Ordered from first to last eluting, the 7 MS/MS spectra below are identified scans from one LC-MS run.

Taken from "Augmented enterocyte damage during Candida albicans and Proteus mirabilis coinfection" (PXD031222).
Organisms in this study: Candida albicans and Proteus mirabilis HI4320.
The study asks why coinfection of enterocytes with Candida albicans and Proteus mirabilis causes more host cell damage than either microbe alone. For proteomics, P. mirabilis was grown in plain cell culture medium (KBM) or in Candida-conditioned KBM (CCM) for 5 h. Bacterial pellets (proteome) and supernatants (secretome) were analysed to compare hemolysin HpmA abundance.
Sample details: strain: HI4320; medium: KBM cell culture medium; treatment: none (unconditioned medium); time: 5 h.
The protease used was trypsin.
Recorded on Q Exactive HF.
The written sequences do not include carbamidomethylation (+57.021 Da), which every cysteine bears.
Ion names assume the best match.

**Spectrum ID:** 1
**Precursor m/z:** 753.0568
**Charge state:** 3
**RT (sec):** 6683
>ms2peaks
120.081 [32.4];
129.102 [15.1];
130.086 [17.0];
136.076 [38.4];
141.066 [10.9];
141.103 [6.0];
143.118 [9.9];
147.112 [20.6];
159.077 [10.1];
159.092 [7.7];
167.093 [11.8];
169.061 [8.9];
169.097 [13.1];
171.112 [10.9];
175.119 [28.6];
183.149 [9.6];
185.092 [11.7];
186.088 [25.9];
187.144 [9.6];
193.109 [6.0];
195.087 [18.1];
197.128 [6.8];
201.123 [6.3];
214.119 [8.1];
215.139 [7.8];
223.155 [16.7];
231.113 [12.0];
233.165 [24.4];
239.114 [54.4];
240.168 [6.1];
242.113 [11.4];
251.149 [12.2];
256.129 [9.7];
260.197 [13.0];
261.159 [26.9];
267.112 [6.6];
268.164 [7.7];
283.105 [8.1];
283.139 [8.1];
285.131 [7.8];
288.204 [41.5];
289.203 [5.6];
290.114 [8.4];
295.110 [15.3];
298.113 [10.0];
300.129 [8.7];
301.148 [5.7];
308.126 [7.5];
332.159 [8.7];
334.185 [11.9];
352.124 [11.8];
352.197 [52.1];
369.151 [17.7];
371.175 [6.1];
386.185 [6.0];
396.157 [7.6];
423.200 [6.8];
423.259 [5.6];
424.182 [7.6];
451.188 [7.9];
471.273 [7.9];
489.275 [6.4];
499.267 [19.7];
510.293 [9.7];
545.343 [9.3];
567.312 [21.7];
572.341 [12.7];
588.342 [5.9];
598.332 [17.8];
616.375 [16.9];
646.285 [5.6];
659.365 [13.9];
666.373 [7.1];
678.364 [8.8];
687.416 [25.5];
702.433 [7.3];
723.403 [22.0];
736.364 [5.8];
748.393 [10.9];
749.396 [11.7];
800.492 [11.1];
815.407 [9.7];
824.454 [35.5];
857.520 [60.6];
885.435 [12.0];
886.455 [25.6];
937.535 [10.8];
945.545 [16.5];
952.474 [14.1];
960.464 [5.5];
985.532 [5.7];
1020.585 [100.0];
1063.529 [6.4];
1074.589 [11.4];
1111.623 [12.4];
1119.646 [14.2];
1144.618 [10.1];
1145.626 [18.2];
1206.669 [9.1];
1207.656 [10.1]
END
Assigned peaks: imm F at 120.081, y1-H2O at 129.102, y1-NH3 at 130.086, imm Y at 136.076, y1 at 147.112, a2 at 187.144, b2-H2O at 197.128, int GVG at 214.119, b2 at 215.139, y2 at 260.197, int MGT at 290.114, int GVGS at 301.148, int GSY at 308.126, b3-H2O at 334.185, b3 at 352.197, int THF at 386.185, y3 at 423.259, a4 at 471.273, b4 at 499.267, y4 at 510.293, y5 at 567.312, b5 at 598.332, y7 at 723.403, y8 at 824.454, b8-H2O at 885.435, y9 at 937.535, b9 at 960.464, y21-H2O^2 at 1063.529
Top hit: ITHFVSSMGTTGTITGVGSYLK 99%
Error: +1.1 ppm
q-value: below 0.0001
Protein: Cysteine synthase (cysM, B4EZR9)

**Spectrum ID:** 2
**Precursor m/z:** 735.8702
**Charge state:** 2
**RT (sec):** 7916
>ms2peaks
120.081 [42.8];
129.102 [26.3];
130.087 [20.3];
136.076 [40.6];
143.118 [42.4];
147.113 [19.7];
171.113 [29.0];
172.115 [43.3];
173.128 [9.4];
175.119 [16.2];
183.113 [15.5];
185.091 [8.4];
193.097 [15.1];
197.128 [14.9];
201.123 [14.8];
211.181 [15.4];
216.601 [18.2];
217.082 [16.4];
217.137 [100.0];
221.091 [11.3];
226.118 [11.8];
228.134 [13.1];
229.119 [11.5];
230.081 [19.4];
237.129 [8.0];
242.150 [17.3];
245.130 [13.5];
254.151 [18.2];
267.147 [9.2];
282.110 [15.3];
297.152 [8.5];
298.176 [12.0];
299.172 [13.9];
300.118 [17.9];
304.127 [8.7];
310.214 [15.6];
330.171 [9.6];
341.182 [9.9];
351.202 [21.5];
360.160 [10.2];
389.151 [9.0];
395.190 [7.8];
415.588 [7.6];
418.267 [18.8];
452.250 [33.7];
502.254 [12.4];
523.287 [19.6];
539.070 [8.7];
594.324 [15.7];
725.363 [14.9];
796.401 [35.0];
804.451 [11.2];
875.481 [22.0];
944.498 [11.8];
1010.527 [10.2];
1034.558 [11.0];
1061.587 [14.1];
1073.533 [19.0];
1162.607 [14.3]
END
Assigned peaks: imm F at 120.081, y1-H2O at 129.102, y1-NH3 at 130.087, y1 at 147.113, a2 at 217.137, b2 at 245.130, y3 at 351.202, b3 at 360.160, y4 at 452.250, y5 at 523.287, y6 at 594.324, y7 at 725.363, y8 at 796.401, y10 at 1010.527
Top hit: MLDTTLAMAATGFK 99%
Error: +0.0 ppm
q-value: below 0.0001
Protein: D-erythrose-4-phosphate dehydrogenase (epd, B4EUH7)

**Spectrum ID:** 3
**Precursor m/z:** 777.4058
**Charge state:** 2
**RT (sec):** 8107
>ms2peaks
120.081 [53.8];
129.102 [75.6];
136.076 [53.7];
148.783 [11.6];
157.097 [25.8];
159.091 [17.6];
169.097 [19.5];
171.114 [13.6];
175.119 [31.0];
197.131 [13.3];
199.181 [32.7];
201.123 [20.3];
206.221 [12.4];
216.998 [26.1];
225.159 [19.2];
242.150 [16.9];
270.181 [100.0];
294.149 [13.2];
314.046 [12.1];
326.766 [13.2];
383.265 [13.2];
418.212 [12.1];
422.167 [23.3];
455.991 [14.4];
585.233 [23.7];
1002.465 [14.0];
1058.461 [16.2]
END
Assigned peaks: a2 at 129.102, imm Y at 136.076, b2 at 157.097, int IG at 171.114, b3 at 270.181, b4 at 383.265, y3 at 422.167, y4 at 585.233, y9 at 1058.461
Top hit: GVLLIGPVGYYCDK 90%
Error: +0.7 ppm
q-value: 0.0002
Protein: Membrane protein (PMI2917, B4EZL9)

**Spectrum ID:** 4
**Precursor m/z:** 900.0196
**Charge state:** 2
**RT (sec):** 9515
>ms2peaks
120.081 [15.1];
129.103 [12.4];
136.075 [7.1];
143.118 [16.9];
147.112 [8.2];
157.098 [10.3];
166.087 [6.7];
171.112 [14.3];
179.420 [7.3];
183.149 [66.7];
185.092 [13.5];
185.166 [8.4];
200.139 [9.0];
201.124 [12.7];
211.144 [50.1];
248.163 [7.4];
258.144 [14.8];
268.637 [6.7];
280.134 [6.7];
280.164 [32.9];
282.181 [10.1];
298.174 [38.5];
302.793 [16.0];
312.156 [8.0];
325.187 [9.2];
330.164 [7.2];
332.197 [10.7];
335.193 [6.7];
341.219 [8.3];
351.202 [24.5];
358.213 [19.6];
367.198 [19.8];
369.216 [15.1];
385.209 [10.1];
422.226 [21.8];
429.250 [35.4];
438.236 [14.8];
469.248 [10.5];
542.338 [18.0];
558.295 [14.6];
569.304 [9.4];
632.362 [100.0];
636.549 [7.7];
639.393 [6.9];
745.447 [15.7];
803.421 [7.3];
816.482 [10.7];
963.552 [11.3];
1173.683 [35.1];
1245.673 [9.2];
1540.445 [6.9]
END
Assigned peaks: imm F at 120.081, y1-H2O at 129.103, a2 at 143.118, y1 at 147.112, b2 at 171.112, y2 at 248.163, b3 at 258.144, int SPL-H2O at 280.164, int APL at 282.181, int SPL at 298.174, int LFA at 332.197, y3 at 335.193, int PLF at 358.213, int PLSA at 369.216, int SPLS at 385.209, y4 at 422.226, int APLF at 429.250, int PLFAL at 542.338, y6 at 632.362, y7 at 745.447, y8 at 816.482, y9 at 963.552, y11 at 1173.683
Top hit: AVSPLSAPLFALPISSTK 99%
Error: +0.3 ppm
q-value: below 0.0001
Protein: Deoxyribodipyrimidine photo-lyase (phrB, B4F185)

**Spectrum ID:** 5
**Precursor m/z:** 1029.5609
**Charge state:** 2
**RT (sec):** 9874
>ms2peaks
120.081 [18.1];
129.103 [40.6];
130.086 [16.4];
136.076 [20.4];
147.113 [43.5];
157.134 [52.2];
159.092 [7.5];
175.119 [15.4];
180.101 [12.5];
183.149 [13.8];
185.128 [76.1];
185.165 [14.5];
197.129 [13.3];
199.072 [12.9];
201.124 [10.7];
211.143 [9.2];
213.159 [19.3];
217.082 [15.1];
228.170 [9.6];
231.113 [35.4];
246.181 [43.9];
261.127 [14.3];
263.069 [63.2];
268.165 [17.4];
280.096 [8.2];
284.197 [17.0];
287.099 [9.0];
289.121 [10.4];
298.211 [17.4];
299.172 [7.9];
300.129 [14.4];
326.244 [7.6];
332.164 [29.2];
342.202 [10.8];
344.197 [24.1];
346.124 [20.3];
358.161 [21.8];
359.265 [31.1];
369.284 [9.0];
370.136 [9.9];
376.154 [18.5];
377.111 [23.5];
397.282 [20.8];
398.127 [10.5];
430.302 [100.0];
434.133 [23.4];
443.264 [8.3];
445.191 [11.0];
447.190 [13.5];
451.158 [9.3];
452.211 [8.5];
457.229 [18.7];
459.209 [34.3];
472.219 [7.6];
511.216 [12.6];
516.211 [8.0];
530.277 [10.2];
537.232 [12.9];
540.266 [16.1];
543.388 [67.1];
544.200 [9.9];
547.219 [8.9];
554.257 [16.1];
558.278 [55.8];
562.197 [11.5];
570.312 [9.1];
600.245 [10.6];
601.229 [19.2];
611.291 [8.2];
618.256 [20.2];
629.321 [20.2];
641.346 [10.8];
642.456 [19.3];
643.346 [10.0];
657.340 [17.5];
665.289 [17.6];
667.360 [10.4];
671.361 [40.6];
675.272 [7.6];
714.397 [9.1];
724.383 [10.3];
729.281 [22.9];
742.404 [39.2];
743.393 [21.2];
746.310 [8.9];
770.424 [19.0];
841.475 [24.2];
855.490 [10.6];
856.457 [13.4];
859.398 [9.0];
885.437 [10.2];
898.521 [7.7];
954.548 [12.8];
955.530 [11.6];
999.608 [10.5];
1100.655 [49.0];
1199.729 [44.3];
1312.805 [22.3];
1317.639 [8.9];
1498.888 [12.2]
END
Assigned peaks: y1-H2O at 129.103, y1-NH3 at 130.086, y1 at 147.113, a2 at 157.134, b2 at 185.128, y2-H2O at 228.170, y2 at 246.181, b3-CH4SO at 268.165, int VIA at 284.197, int DNG at 287.099, int IAL at 298.211, int GQL at 299.172, int NGQ at 300.129, int LVI at 326.244, b3 at 332.164, int ELV at 342.202, int TDE at 346.124, int DEL at 358.161, y3 at 359.265, int LM[Oxidation]D at 376.154, int M[Oxidation]DN at 377.111, int LVIA at 397.282, y4 at 430.302, int M[Oxidation]DNG at 434.133, int VTDE at 445.191, b4 at 447.190, int DELV at 457.229, int TDEL at 459.209, y5 at 543.388, b6-CH4SO at 554.257, b6-H2O at 600.245, b6-NH3 at 601.229, b6 at 618.256, y6 at 642.456, b7-NH3 at 729.281, b7 at 746.310, b8 at 859.398, y9 at 999.608, y10 at 1100.655, y11 at 1199.729, y12 at 1312.805
Top hit: ALM[Oxidation]DNGQLVTDELVIALVK 99%
Error: -0.3 ppm
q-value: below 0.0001
Protein: Adenylate kinase (adk, B4F1Q2)

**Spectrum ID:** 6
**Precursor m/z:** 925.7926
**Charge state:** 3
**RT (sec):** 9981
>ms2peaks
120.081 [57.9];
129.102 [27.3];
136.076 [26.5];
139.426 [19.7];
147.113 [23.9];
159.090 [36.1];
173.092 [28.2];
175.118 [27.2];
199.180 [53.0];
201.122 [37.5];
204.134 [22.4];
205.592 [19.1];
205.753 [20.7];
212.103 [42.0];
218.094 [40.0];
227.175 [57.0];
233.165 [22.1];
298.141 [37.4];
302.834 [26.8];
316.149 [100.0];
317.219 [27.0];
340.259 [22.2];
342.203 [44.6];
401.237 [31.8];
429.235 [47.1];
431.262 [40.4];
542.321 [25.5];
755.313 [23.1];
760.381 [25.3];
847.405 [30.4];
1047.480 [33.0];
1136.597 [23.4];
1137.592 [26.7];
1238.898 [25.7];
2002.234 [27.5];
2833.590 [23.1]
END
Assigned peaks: imm F at 120.081, y1-H2O at 129.102, y1 at 147.113, int TA at 173.092, int LI-CO at 199.180, b2 at 201.122, y2 at 204.134, int PN at 212.103, int LI at 227.175, b3-H2O at 298.141, b3 at 316.149, y3 at 317.219, int DLI at 342.203, a4 at 401.237, b4 at 429.235, y4 at 431.262, b5 at 542.321, y7 at 760.381, y8 at 847.405, y10 at 1047.480
Top hit: LSDLITAFIDPNAEEVAESDDVNLGK 90%
Error: +2.2 ppm
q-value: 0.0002
Protein: RNA polymerase sigma factor RpoD (rpoD, B4EW60)

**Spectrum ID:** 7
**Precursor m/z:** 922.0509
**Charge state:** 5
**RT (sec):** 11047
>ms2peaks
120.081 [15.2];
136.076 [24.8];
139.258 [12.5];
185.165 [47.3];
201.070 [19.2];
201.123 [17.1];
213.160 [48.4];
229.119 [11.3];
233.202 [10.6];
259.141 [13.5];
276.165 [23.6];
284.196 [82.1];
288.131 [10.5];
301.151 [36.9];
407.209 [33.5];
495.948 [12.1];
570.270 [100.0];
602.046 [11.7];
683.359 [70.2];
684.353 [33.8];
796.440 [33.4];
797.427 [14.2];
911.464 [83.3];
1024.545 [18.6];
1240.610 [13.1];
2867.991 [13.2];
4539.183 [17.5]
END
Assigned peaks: imm Y at 136.076, a2 at 185.165, int TV at 201.123, b2 at 213.160, int VE at 229.119, y2-NH3 at 259.141, y2 at 276.165, b3 at 284.196, y3 at 407.209, y4 at 570.270, y5 at 683.359, y6 at 796.440, y7 at 911.464, y8 at 1024.545, y10 at 1240.610
Top hit: VLAMPEHILHLLEEHGVEYSQHETVDEVMSELDILYMTR 90%
Error: -1.1 ppm
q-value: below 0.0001
Protein: Aspartate carbamoyltransferase catalytic subunit (pyrB, B4F2M2)